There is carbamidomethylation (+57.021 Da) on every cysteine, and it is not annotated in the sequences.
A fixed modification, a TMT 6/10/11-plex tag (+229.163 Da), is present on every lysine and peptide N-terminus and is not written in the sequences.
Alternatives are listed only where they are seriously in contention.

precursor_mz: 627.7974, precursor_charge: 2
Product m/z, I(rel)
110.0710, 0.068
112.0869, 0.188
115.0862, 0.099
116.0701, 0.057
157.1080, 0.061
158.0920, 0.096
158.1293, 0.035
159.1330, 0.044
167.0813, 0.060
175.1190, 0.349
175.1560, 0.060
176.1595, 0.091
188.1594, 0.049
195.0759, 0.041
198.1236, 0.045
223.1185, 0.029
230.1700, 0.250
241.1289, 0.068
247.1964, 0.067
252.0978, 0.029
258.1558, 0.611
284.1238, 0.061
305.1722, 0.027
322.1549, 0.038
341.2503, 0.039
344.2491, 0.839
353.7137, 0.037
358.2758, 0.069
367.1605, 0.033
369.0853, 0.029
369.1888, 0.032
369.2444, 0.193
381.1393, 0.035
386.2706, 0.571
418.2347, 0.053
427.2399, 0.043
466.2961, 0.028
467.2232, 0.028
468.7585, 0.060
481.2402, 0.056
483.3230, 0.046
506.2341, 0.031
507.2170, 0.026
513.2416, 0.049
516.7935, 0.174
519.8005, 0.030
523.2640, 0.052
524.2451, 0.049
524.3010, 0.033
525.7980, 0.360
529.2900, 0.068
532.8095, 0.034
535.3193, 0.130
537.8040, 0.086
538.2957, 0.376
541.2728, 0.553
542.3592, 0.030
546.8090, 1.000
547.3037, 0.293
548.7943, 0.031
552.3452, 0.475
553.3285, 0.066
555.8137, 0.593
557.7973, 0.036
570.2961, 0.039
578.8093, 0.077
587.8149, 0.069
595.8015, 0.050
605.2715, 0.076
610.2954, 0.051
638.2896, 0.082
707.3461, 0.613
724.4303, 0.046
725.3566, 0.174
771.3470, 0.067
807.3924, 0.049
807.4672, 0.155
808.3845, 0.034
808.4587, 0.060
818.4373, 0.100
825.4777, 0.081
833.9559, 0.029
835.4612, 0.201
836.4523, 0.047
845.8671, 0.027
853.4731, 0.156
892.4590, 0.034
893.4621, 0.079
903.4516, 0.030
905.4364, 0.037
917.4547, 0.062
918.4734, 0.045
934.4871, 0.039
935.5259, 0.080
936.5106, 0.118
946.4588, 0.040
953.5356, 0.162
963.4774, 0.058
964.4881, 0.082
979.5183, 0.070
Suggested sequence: RPS[Phospho]PGEM[Oxidation]R, probability 0.99
Modifications: phosphorylation on S3 and oxidation on M7
Formula: C45[13C]4H85N15[15N]O18PS
Calculated monoisotopic mass: 1253.5791 Da
Error: +0.9 ppm
Explained intensity: 31%
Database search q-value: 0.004
Source protein: Phostensin (PPP1R18, Q6NYC8)
Position in protein: 123-130
Organism: Homo sapiens
Observed mass: 1253.580 Da
Residues the ladder does not order: P4-E6
Ion assignments:
112.09 Imm-R-17
157.11 y1-18
158.09 y1-17
175.12 y1
230.17 whole tag
258.16 y2-64
322.15 y2
353.71 b5-98(2+)
358.28 a1
386.27 b1
418.23 b6-98(2+)
466.30 b2-17
467.22 b6(2+)
483.32 b2
541.27 y5-64
552.35 b3-98
578.81 precursor-98(2+)
595.80 precursor-64(2+)
605.27 y5
771.35 y7-98
835.46 b6-98

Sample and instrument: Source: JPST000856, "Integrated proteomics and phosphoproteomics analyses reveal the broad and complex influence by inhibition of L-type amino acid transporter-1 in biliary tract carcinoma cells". The sample originates from Homo sapiens. Experimental condition: strain: KKU-100; material: biliary tract cancer cells; extract: IMAC phosphopeptide enrichment. The sample was digested using trypsin. Instrument used: Q Exactive.